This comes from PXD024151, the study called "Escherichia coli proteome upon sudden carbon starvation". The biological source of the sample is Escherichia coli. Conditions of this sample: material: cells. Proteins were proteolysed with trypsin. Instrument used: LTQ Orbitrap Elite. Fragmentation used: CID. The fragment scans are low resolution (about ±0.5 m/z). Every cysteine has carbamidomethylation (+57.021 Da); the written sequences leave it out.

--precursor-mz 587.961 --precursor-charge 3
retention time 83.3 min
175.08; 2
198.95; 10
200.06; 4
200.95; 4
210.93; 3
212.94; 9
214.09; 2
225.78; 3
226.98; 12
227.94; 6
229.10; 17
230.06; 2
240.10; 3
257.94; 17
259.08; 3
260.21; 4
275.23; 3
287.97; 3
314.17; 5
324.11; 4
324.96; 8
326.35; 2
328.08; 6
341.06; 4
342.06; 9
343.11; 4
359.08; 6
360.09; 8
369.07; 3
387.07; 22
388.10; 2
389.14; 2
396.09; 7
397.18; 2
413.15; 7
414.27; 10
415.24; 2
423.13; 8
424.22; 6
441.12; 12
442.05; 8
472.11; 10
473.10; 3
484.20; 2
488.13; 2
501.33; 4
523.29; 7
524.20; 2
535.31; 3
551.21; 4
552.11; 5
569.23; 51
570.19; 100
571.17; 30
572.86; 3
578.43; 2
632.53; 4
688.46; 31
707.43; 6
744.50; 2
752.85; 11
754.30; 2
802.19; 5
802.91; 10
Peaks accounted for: y1 = 175.08 | y2-NH3 = 229.10 | b3 = 257.94 | b4 = 387.07 | b4 13C = 388.10 | y4 = 414.27 | y4 13C = 415.24 | y12++ = 688.46 | y13++ = 752.85
Best candidate: SAVEPFIRDDMSPAAR [0.99]
Modified residues: none | Chemical formula: C75H120N22O25S | Theoretical neutral mass: 1760.8516 Da | Protein match: Protease 4 (sppA, P08395) | Residues: 210-225 | Residues whose order the peaks leave open: S1-V3, P5-S12, P13-A15